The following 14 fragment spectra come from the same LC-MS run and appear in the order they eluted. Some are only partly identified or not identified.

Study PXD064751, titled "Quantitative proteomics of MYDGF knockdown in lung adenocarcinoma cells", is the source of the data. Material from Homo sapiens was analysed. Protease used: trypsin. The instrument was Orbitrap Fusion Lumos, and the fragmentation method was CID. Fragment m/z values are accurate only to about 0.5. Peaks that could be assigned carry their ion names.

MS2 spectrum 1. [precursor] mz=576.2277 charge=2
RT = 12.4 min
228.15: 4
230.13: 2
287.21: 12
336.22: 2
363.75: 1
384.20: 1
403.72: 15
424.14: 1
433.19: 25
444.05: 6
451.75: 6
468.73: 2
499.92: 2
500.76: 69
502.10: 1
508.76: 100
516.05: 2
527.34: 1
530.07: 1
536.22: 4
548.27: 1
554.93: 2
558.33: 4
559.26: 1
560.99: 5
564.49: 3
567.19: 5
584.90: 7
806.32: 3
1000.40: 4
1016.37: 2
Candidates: none found

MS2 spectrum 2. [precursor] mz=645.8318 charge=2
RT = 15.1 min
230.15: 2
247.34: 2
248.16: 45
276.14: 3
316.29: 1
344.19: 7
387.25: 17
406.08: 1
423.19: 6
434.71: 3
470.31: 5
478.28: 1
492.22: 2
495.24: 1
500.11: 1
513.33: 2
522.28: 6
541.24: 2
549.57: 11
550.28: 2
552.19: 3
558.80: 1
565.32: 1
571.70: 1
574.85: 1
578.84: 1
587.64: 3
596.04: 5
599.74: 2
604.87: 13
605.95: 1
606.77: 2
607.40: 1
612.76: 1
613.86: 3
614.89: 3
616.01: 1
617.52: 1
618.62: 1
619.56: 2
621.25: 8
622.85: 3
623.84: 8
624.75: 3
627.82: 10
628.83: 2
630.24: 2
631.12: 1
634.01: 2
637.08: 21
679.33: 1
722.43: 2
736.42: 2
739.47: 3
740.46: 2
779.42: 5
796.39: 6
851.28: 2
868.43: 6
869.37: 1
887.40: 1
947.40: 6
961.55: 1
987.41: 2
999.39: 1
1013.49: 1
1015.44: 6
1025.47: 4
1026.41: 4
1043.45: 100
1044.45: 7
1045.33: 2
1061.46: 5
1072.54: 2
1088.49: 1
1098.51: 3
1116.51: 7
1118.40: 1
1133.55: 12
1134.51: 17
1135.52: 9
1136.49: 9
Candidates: no peptide assigned

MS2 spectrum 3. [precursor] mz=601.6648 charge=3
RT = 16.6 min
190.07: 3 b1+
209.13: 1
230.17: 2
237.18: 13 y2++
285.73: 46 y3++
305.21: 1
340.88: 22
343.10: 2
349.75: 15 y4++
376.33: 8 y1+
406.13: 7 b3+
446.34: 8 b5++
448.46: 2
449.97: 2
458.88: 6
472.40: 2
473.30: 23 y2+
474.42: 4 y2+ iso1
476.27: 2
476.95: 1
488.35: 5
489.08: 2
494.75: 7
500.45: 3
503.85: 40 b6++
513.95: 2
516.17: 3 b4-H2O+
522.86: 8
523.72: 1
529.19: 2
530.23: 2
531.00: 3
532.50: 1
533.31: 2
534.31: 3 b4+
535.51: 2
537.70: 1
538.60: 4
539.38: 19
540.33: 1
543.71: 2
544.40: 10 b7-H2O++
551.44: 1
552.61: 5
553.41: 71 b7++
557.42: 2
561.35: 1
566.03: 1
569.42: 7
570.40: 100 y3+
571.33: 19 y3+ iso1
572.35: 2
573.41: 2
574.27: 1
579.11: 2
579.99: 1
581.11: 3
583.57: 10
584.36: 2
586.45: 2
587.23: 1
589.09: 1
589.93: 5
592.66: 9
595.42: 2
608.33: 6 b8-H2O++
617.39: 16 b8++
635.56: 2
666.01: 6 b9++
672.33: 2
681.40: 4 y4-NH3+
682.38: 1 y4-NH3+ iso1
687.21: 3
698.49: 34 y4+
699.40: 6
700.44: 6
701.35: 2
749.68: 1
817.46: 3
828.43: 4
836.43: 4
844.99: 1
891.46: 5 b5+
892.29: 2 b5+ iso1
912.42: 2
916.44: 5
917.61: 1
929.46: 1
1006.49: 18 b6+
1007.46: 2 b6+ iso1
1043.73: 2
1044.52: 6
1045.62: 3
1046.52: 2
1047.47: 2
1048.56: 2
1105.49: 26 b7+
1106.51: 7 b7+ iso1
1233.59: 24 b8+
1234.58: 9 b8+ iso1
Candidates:
1. [Acetyl]-M[Oxidation]DTQK[TMT6plex]DVQPPK[TMT6plex], very high, 99%

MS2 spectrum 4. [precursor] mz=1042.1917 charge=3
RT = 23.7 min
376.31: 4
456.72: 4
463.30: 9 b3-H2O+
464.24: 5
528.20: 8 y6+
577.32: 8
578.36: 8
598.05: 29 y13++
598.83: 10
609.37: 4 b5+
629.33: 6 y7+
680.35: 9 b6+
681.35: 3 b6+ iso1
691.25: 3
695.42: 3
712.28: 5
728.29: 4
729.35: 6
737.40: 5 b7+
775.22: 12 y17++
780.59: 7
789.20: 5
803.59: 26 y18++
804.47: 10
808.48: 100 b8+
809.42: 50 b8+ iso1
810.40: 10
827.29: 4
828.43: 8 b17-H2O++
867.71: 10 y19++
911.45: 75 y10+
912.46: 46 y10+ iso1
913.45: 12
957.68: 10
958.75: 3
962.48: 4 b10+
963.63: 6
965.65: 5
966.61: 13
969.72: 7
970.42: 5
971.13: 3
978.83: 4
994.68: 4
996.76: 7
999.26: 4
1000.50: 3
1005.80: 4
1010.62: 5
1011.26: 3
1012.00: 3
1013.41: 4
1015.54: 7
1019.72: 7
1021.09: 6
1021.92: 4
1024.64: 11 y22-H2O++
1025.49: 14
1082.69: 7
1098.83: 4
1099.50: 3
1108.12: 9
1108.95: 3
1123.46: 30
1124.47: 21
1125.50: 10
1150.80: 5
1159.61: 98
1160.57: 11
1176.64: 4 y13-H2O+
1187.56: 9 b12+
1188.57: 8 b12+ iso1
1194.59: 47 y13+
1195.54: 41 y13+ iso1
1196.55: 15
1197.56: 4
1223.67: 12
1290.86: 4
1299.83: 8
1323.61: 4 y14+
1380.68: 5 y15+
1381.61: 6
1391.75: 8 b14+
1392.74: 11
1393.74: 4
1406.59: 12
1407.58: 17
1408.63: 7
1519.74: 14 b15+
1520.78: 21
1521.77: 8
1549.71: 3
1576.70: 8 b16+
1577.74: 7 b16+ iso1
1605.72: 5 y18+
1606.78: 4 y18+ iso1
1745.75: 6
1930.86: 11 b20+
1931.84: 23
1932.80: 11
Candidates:
1. [TMT6plex]-GPPGAAGAPGPQGFQGPAGEPGEPGQTGPAGAR, high, 90%

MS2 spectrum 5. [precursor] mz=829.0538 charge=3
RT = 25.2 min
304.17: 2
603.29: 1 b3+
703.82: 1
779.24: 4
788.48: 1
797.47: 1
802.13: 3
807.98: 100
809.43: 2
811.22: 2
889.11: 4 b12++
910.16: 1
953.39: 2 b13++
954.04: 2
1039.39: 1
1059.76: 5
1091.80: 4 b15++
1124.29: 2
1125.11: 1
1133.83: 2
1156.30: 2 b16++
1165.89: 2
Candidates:
1. [TMT6plex]-DEEVQQYREQLEEM[Oxidation]EER, high, 90%

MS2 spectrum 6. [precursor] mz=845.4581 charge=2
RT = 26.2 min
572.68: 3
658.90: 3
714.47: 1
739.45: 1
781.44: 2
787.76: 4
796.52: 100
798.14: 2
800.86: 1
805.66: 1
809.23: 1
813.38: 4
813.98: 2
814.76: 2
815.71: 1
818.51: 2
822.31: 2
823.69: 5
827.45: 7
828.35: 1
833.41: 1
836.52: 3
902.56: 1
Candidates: unknown

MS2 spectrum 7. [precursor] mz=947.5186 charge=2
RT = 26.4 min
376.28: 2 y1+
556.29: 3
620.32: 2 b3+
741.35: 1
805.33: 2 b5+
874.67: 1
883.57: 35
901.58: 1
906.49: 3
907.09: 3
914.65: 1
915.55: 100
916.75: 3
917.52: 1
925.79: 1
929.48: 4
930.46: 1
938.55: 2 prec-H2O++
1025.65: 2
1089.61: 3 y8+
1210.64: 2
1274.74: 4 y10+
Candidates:
1. [TMT6plex]-M[Oxidation]QDNAPLM[Oxidation]TALAK[TMT6plex], high, 90%

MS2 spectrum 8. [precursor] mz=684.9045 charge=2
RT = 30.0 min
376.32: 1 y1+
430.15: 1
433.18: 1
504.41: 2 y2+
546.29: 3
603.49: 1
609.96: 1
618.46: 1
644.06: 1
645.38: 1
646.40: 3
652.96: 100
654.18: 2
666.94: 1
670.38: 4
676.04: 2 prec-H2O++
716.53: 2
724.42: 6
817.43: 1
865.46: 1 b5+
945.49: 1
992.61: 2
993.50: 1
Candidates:
1. [TMT6plex]-M[Oxidation]FELVQK[TMT6plex], very high, 99%

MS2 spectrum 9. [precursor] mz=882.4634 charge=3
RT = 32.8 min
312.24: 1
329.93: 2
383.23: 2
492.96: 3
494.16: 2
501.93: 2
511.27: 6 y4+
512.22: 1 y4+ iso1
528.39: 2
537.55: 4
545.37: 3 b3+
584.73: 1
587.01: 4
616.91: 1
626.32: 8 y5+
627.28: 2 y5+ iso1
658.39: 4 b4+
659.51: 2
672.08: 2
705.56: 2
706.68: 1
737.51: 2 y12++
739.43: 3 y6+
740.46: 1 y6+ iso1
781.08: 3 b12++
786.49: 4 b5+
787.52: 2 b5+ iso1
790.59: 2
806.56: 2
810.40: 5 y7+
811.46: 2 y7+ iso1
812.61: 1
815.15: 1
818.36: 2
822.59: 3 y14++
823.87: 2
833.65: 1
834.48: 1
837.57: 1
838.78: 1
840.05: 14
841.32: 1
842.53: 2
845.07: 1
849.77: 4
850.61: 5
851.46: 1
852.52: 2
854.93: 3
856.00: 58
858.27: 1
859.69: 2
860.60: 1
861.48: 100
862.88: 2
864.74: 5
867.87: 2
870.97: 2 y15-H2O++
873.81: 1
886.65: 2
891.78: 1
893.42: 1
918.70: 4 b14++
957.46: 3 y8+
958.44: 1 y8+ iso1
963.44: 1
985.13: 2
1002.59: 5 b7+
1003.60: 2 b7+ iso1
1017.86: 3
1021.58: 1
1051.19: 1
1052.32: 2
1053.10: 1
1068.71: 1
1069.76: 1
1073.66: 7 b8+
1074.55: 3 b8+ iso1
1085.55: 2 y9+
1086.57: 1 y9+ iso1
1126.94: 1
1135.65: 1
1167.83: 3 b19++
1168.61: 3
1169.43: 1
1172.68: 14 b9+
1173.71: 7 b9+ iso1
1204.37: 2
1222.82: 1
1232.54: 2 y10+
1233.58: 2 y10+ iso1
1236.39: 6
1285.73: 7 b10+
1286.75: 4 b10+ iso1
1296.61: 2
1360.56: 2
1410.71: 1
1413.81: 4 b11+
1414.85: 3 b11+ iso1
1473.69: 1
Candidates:
1. [TMT6plex]-TTLLQTDAVLQM[Oxidation]QM[Oxidation]AIDQAHR, very high, 99%

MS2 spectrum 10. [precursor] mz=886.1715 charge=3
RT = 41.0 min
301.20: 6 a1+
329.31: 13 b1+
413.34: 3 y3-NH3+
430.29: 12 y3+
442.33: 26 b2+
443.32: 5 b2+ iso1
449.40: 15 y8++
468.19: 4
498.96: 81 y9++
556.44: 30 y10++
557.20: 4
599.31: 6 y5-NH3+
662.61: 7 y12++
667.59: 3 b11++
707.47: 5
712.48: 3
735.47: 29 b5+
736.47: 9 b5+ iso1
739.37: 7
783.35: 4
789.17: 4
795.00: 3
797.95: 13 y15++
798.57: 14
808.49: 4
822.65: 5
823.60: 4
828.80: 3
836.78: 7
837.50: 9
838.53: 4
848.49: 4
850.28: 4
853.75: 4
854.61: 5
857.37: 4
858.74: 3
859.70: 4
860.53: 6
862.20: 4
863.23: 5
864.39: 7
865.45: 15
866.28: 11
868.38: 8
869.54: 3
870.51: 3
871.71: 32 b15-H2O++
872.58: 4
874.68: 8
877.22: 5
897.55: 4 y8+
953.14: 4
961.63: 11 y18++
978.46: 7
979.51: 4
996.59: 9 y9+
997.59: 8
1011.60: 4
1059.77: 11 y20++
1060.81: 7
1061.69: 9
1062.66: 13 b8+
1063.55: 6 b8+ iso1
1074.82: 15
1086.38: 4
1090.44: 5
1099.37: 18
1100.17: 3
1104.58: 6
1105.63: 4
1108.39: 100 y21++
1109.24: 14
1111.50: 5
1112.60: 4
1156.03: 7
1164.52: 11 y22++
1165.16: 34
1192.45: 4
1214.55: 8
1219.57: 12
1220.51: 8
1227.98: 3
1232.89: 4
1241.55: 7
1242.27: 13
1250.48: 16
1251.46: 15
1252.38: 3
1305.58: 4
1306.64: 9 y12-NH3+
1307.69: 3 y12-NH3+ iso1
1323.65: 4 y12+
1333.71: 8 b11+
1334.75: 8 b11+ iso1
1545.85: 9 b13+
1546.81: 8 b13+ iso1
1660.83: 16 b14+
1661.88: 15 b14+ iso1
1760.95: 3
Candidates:
1. [TMT6plex]-VLPPVPTEGLTPDDVPALADRVR, very high, 99%

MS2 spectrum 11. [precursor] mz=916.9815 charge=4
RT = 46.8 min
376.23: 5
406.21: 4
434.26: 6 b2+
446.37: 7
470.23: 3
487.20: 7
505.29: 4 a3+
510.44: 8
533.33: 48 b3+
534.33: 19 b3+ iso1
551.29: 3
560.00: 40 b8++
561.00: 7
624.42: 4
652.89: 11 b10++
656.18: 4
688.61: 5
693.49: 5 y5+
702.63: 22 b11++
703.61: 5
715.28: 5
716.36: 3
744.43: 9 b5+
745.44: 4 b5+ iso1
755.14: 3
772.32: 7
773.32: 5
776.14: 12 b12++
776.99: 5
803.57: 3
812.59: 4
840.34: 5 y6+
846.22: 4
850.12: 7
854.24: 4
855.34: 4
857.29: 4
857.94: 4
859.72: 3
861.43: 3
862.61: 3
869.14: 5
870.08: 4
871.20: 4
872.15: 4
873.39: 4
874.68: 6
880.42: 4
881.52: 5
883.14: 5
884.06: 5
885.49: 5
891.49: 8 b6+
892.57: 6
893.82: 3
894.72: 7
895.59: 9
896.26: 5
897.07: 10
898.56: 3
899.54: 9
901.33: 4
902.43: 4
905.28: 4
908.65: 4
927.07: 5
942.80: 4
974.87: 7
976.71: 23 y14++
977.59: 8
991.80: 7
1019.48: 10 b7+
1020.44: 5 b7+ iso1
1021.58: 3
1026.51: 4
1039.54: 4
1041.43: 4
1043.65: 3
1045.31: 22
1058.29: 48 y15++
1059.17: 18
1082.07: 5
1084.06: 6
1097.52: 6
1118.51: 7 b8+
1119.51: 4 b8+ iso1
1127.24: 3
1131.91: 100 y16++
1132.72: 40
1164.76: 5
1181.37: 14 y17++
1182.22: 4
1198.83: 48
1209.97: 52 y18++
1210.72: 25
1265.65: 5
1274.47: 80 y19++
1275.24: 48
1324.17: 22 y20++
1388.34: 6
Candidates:
1. [TMT6plex]-GFVPNM[Oxidation]QVEGVFYVNDALEK[TMT6plex]LM[Oxidation]FEELR, very high, 99%

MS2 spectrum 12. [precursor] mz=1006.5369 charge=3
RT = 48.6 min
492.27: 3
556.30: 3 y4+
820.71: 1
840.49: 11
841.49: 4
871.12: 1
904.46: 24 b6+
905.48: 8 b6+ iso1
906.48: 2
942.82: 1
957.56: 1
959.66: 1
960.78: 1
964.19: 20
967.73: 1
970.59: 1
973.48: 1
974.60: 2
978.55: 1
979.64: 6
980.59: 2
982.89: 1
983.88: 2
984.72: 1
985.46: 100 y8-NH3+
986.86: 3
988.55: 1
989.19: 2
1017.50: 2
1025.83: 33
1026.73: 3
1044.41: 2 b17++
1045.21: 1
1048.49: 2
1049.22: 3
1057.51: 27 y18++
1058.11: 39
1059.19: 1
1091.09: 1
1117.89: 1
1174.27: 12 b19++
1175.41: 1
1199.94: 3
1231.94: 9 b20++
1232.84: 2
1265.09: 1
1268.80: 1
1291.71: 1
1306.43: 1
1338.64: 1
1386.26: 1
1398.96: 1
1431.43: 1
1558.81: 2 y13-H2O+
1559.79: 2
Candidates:
1. [TMT6plex]-IM[Oxidation]SIVDPNRLGVVTFQAFIDFM[Oxidation]SR, high, 90%

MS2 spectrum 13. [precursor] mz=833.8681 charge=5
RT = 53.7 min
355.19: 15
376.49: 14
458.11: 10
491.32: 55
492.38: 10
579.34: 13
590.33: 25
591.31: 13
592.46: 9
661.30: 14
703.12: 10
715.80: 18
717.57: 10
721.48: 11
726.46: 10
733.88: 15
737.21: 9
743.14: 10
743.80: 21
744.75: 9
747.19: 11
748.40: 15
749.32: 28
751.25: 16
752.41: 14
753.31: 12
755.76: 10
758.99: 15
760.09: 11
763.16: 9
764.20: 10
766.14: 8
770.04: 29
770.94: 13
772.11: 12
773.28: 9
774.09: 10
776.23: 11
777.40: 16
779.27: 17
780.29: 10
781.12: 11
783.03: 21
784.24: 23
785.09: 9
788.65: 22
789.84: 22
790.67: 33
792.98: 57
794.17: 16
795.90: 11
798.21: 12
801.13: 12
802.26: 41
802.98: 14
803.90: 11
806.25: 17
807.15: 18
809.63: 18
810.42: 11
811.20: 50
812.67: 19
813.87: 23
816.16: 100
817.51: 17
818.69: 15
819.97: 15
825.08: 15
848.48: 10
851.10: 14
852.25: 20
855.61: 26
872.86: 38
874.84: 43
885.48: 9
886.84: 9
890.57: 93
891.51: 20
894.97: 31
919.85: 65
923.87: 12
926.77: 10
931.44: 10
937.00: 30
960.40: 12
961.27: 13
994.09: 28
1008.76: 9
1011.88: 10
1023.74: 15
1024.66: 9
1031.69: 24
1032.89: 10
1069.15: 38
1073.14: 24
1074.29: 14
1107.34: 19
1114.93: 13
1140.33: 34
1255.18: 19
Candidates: no confident match

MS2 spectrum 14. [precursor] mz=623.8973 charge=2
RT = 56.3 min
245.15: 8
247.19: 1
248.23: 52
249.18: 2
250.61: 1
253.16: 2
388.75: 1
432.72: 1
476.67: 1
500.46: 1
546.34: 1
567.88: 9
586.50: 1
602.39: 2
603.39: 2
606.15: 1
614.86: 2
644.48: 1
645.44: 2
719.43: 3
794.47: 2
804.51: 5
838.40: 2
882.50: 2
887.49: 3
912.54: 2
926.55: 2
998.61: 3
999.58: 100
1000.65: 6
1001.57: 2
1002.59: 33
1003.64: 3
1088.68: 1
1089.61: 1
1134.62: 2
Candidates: no reliable match